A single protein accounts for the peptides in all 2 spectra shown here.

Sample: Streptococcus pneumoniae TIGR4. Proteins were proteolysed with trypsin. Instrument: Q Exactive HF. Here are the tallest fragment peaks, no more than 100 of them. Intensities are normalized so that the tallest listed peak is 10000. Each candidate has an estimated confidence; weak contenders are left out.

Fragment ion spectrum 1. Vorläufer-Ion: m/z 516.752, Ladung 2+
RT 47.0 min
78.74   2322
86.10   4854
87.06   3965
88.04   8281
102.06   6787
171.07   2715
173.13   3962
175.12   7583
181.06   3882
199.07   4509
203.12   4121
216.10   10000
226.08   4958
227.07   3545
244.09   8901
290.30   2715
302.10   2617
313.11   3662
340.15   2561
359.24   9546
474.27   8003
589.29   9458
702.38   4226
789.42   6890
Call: NESLDDALR
Reliability: near certain, 99%
Fragment matches:
86.10: imm(L/I)
87.06: a1
88.04: imm(D)
102.06: imm(E)
175.12: y1
216.10: a2
226.08: b2-H2O
227.07: b2-NH3
244.09: b2
313.11: b3-H2O
359.24: y3
474.27: y4
589.29: y5
702.38: y6
789.42: y7

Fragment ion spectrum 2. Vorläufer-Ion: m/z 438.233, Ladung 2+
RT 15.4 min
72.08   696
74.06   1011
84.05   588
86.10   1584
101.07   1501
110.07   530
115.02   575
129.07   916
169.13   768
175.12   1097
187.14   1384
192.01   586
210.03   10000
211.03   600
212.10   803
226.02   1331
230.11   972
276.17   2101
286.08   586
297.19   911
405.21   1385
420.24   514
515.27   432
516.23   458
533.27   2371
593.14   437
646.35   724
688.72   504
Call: AGTLQETR
Reliability: near certain, 99%
Fragment matches:
74.06: imm(T)
84.05: imm(E-H2O)
86.10: imm(L/I)
101.07: a2
129.07: b2
175.12: y1
212.10: b3-H2O
230.11: b3
276.17: y2
405.21: y3
533.27: y4
646.35: y5

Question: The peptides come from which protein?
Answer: Small ribosomal subunit protein bS21 (rpsU, P66524).

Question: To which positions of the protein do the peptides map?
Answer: NESLDDALR (9-17), AGTLQETR (26-33).

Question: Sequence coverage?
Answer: The sequence coverage is 17 of 58 residues, equal to 29%.